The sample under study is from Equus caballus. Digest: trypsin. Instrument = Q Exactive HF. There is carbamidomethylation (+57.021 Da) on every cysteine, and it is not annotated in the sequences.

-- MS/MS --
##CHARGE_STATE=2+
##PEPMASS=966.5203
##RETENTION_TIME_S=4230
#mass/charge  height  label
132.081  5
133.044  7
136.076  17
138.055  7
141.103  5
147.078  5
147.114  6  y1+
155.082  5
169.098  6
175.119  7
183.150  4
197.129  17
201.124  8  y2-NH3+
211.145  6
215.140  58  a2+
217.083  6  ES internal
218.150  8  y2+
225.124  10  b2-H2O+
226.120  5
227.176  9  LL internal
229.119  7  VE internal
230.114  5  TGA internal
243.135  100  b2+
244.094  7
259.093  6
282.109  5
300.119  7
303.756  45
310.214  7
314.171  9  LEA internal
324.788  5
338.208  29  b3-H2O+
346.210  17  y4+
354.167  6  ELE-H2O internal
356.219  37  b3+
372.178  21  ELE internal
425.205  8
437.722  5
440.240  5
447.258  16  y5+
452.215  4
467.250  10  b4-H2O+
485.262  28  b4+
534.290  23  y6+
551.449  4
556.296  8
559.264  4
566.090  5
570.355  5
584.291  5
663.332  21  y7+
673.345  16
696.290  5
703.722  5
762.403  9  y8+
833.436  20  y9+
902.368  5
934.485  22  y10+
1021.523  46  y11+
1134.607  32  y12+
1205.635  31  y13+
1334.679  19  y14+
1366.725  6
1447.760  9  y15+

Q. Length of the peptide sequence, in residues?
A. A total of 19 residues.

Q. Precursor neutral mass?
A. Take the m/z, subtract 1.00728, multiply what remains by 2, and you get 1931.026 Da.

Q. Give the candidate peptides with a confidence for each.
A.
* ELLELEALSTAVESTGAAK: 0.99

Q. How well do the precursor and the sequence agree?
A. Referenced to the computed m/z of 966.5122, the error is +8.4 ppm.